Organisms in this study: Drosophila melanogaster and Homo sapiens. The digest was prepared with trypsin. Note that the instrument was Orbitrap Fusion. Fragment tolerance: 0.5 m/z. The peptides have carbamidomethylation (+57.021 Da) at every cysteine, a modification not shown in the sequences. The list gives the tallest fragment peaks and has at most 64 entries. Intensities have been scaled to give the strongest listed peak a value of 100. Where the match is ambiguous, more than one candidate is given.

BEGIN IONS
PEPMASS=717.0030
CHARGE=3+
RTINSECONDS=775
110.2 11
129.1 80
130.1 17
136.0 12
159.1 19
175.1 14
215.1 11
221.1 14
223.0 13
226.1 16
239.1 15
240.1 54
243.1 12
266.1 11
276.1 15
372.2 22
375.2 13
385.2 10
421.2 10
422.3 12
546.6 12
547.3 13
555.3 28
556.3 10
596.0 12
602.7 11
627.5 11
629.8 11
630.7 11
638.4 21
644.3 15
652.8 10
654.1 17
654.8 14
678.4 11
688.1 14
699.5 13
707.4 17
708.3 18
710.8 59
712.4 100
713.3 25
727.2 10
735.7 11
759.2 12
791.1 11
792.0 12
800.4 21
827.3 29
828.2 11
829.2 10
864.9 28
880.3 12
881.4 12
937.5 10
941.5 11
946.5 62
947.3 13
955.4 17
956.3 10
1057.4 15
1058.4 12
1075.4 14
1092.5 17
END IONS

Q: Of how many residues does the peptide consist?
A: The peptide has 17 residues.

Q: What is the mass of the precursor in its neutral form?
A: Evaluating 3 × (m/z − 1.00728) gives 2147.987 Da.

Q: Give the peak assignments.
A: 175.1 y1, 712.4 y6, 827.3 y7, 955.4 y8, 1092.5 y9, 735.7 y12^2, 800.4 y13^2, 864.9 y14^2, 946.5 y15^2, 421.2 b3, 1057.4 b8, 1075.4 y9-NH3, 240.1 b2-H2O, 136.0 imm Y, 713.3 y6 M+1, 828.2 y7 M+1, 956.3 y8 M+1, 1058.4 b8 M+1

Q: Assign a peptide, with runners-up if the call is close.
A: EKYEEYSQHQDPAQLQR - high, 99%

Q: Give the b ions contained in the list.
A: b3 and b8.

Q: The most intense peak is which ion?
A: It is y6 at m/z 712.4: the last 6 residues (PAQLQR), charge 1+.

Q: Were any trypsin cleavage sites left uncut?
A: The enzyme failed to cut after K2, giving a count of 1.

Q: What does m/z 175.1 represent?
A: m/z 175.1 is identified as y1, representing the last residue (R), charge 1+.